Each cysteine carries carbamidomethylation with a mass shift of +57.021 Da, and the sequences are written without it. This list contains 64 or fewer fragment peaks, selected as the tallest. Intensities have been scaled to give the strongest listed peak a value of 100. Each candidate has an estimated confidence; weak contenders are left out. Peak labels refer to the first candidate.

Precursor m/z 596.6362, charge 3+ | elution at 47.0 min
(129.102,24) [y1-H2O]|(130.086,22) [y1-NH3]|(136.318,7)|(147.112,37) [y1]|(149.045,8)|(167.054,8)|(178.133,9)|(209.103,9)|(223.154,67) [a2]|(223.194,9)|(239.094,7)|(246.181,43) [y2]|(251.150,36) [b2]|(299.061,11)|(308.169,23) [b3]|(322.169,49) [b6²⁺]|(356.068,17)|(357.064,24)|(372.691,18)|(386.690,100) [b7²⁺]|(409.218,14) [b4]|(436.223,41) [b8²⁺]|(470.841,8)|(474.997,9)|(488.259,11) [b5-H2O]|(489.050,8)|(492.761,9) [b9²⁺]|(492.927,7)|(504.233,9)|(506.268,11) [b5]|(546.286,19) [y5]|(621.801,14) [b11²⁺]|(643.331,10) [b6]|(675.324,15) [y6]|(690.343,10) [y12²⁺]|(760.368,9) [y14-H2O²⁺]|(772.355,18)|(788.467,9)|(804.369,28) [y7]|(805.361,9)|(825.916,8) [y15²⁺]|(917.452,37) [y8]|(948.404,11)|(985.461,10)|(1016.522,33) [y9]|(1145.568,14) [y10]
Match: HIGTPHEVLEEGQDVK (99%)
Molecular formula: C77H122N22O27 | Theoretical neutral mass: 1786.8850 Da | Bonds covered: 13 of 15 | Observed mass: 1786.887 Da

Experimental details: The sample was prepared from Bacillus atrophaeus ATCC 9372. Conditions of this sample: strain: ATCC 9372; material: spores; extract: SDS-PAGE single band, trypsin digest. Proteins were proteolysed with trypsin. Analysis was carried out on Q Exactive HF.